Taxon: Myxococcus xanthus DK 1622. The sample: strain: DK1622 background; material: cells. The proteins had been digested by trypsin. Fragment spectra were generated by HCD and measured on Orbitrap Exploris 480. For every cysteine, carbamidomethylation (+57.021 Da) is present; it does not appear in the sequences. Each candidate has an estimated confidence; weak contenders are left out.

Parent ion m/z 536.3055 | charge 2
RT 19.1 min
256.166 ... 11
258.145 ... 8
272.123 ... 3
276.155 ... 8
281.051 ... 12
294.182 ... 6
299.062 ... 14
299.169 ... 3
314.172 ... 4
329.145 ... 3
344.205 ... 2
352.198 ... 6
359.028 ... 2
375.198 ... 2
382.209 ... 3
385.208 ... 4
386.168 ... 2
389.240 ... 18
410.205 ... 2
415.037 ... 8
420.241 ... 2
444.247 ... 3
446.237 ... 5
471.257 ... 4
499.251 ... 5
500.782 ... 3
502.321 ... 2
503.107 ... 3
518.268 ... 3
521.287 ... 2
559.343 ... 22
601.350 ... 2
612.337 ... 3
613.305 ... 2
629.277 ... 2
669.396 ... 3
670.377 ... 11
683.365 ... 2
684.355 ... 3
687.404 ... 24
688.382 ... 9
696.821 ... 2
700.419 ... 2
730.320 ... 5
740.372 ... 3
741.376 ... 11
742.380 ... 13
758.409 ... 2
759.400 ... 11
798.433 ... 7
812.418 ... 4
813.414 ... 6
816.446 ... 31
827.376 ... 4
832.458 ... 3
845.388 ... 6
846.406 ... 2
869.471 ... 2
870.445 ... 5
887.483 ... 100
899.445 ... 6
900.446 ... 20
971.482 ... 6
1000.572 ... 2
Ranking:
1. ALAEQGILEK [high, 99%]
Molecular formula: C47H82N12O16
Explained intensity: 56%
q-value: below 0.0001
From protein: Carbamoyl phosphate synthase large chain (carB, Q1D6Y8)
Location: 101-110
Protein's organism: Myxococcus xanthus
Measured neutral mass: 1070.596 Da
Order taken from the database: E9-K10
Fragment assignments: 276.155: y2; 389.240: y3; 502.321: y4; 559.343: y5; 687.404: y6; 344.205: y6^2; 816.446: y7; 887.483: y8; 444.247: y8^2; 1000.572: y9; 500.782: y9^2; 256.166: b3; 385.208: b4; 683.365: b7; 258.145: y2-H2O; 669.396: y6-H2O; 670.377: y6-NH3; 798.433: y7-H2O; 869.471: y8-H2O; 299.169: int. QGI; 314.172: int. LAE; 329.145: int. AEQ; 386.168: int. AEQG